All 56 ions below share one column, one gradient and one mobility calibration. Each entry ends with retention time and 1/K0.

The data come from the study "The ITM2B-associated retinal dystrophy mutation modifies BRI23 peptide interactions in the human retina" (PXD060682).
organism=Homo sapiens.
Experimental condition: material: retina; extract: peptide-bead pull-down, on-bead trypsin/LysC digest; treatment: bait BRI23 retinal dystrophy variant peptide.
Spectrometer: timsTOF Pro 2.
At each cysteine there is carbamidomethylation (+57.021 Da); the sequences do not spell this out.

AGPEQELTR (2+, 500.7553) RT 10.6 min; 1/K0 = 0.809
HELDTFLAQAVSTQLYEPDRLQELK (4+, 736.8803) RT 40.3 min; 1/K0 = 1.003
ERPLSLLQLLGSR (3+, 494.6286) RT 41.0 min; 1/K0 = 0.816
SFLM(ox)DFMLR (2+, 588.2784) RT 41.3 min; 1/K0 = 0.925
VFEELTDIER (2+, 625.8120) RT 29.1 min; 1/K0 = 0.952
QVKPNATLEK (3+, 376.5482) RT 7.4 min; 1/K0 = 0.756
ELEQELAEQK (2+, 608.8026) RT 15.1 min; 1/K0 = 0.942
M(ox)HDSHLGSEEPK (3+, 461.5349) RT 5.2 min; 1/K0 = 0.791
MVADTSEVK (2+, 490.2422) RT 8.9 min; 1/K0 = 0.821
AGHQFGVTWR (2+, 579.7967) RT 19.1 min; 1/K0 = 0.915
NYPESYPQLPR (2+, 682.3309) RT 23.1 min; 1/K0 = 0.985
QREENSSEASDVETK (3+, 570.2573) RT 5.6 min; 1/K0 = 0.761
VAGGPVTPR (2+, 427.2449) RT 8.3 min; 1/K0 = 0.764
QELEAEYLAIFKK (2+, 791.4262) RT 35.8 min; 1/K0 = 1.069
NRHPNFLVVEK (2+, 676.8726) RT 15.3 min; 1/K0 = 0.952
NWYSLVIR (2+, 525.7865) RT 35.7 min; 1/K0 = 0.850
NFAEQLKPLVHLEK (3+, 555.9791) RT 30.4 min; 1/K0 = 0.859
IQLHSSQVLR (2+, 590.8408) RT 14.2 min; 1/K0 = 0.945
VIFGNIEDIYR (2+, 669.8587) RT 35.6 min; 1/K0 = 0.986
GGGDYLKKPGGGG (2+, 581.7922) RT 8.8 min; 1/K0 = 0.901
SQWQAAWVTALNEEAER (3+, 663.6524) RT 39.3 min; 1/K0 = 0.935
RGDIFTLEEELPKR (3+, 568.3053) RT 30.3 min; 1/K0 = 0.882
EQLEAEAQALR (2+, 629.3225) RT 19.8 min; 1/K0 = 0.940
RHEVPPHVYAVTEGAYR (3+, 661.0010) RT 14.9 min; 1/K0 = 0.869
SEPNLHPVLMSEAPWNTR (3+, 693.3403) RT 32.6 min; 1/K0 = 0.933
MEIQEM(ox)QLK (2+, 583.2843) RT 15.4 min; 1/K0 = 0.915
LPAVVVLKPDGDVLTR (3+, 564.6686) RT 32.3 min; 1/K0 = 0.871
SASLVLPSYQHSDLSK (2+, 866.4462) RT 24.3 min; 1/K0 = 1.130
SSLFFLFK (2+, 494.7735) RT 41.9 min; 1/K0 = 0.832
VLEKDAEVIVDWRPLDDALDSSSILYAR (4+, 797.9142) RT 41.9 min; 1/K0 = 1.054
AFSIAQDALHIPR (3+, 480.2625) RT 32.4 min; 1/K0 = 0.800
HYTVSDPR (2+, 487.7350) RT 7.6 min; 1/K0 = 0.842
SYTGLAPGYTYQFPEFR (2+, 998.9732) RT 36.9 min; 1/K0 = 1.192
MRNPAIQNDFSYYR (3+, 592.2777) RT 23.4 min; 1/K0 = 0.853
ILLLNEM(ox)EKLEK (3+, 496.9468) RT 35.7 min; 1/K0 = 0.826
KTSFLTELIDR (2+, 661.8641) RT 34.5 min; 1/K0 = 0.981
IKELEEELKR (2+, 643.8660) RT 13.6 min; 1/K0 = 0.980
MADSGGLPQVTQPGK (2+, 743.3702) RT 18.6 min; 1/K0 = 1.011
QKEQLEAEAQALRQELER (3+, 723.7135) RT 32.6 min; 1/K0 = 1.005
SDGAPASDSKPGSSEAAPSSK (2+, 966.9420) RT 6.0 min; 1/K0 = 1.117
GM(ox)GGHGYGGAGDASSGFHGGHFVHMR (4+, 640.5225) RT 15.0 min; 1/K0 = 0.930
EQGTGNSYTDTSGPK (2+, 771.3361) RT 7.8 min; 1/K0 = 1.029
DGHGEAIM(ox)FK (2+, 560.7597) RT 16.9 min; 1/K0 = 0.888
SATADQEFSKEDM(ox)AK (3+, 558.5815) RT 12.0 min; 1/K0 = 0.849
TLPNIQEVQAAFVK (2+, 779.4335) RT 38.1 min; 1/K0 = 1.071
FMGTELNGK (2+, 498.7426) RT 15.8 min; 1/K0 = 0.831
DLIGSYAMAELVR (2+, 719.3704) RT 40.5 min; 1/K0 = 1.094
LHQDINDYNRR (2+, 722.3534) RT 8.1 min; 1/K0 = 1.002
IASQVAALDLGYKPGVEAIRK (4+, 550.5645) RT 28.5 min; 1/K0 = 0.881
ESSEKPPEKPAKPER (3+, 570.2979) RT 5.1 min; 1/K0 = 0.844
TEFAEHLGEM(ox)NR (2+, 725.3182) RT 18.1 min; 1/K0 = 1.009
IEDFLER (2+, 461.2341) RT 23.2 min; 1/K0 = 0.817
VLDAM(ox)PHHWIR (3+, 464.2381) RT 21.4 min; 1/K0 = 0.800
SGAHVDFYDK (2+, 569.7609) RT 13.0 min; 1/K0 = 0.898
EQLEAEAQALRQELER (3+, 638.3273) RT 34.7 min; 1/K0 = 0.951
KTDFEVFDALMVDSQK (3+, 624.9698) RT 38.9 min; 1/K0 = 0.898